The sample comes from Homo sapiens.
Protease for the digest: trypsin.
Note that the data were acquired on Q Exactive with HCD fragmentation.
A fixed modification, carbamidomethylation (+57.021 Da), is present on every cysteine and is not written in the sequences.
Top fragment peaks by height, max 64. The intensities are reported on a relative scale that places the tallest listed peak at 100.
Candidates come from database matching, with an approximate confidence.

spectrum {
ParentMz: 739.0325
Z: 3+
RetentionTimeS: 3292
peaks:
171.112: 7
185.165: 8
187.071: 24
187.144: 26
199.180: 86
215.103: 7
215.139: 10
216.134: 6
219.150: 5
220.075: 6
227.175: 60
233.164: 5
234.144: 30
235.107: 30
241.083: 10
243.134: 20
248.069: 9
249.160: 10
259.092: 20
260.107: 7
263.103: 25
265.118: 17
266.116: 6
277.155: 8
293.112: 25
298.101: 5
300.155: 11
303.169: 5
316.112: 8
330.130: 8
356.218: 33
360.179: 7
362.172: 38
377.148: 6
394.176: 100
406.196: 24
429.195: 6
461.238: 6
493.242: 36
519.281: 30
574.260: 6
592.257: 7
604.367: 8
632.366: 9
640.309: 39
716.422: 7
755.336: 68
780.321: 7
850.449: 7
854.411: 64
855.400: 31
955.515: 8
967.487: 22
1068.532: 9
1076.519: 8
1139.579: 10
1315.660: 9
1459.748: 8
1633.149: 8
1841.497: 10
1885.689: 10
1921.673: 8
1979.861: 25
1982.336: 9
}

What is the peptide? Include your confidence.
IIEYIGEEEATLVDFVCSK, high

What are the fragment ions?
394.18 -> y3 | 199.18 -> a2 | 755.34 -> y6 | 854.41 -> y7 | 227.18 -> b2 | 640.31 -> y5 | 362.17 -> VDF internal | 493.24 -> y4 | 356.22 -> b3 | 234.14 -> y2 | 235.11 -> DF-28 internal | 519.28 -> b4 | 187.14 -> TL-28 internal | 293.11 -> EY internal | 263.10 -> DF internal | 406.20 -> IEY internal | 187.07 -> GE internal | 967.49 -> y8 | 259.09 -> EE internal | 243.13 -> IE internal | 265.12 -> EY-28 internal | 300.16 -> IGE internal | 1139.58 -> y10 | 249.16 -> YI-28 internal | 215.14 -> TL internal | 241.08 -> EE-18 internal | 1068.53 -> y9 | 632.37 -> b5 | 248.07 -> CS internal | 604.37 -> a5 | 330.13 -> EEA internal | 277.16 -> YI internal | 1076.52 -> b9 | 316.11 -> GEE internal | 215.10 -> VD internal | 171.11 -> IG internal | 260.11 -> VC internal | 461.24 -> VDFV internal | 429.20 -> IGEE internal | 377.15 -> y3-17 | 220.08 -> CS-28 internal | 216.13 -> y2-18 | 298.10 -> GEE-18 internal